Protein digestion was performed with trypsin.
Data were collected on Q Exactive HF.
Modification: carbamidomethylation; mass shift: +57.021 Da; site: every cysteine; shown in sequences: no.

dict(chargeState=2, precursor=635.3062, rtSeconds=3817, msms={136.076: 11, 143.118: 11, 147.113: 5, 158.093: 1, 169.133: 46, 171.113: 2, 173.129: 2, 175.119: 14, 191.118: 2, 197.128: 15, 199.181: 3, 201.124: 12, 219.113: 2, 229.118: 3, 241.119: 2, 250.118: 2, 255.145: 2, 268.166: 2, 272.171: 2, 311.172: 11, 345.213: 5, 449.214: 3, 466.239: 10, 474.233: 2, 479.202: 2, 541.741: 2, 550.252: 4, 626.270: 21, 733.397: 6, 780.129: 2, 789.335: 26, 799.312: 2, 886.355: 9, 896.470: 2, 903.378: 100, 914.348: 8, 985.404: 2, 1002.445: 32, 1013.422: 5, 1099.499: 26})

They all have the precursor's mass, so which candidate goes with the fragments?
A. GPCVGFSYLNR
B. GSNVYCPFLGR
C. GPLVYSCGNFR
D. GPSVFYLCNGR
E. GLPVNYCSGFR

E

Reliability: 99%
Peak assignments: 136.076 -> imm. Y, 143.118 -> a2, 158.093 -> y1-NH3, 169.133 -> internal PV-CO, 171.113 -> b2, 175.119 -> y1, 197.128 -> internal PV, 268.166 -> b3, 311.172 -> internal PVN, 449.214 -> y4-NH3, 466.239 -> y4, 474.233 -> internal PVNY, 541.741 -> y9-NH3^2, 550.252 -> y9^2, 626.270 -> y5, 789.335 -> y6, 886.355 -> y7-NH3, 903.378 -> y7, 1002.445 -> y8, 1099.499 -> y9